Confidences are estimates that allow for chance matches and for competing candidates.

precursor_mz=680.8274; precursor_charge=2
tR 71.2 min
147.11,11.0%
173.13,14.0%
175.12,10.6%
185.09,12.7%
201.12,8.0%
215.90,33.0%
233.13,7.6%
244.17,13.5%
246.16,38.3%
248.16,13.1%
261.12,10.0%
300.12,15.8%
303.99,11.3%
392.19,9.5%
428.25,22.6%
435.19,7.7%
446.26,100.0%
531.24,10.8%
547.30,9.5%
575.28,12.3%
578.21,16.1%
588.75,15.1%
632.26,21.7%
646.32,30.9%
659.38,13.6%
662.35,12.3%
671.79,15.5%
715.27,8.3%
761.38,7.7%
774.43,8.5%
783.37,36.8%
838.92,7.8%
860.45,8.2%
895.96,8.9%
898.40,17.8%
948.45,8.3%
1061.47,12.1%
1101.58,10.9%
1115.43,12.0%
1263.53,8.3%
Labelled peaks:
147.11 → y1
547.30 → y5
774.43 → y7
Potential peptides: {"EMYYNIATDLK": 0.90}
Formula: C61H93N13O20S
Theoretical neutral mass: 1359.6381 Da
Intensity explained: 4%
Protein match: Nucleolar protein 8 (NOL8, F1MRB9)
Position in protein: 943-953
Organism: Bos taurus
Neutral mass: 1359.640 Da

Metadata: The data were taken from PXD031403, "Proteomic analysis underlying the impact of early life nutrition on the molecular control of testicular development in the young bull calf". The origin of the sample is Bos taurus. Recorded for this sample: material: testes parenchyma. The enzyme used for digestion was trypsin. The mass spectrometer used was Q Exactive, with HCD as the fragmentation method.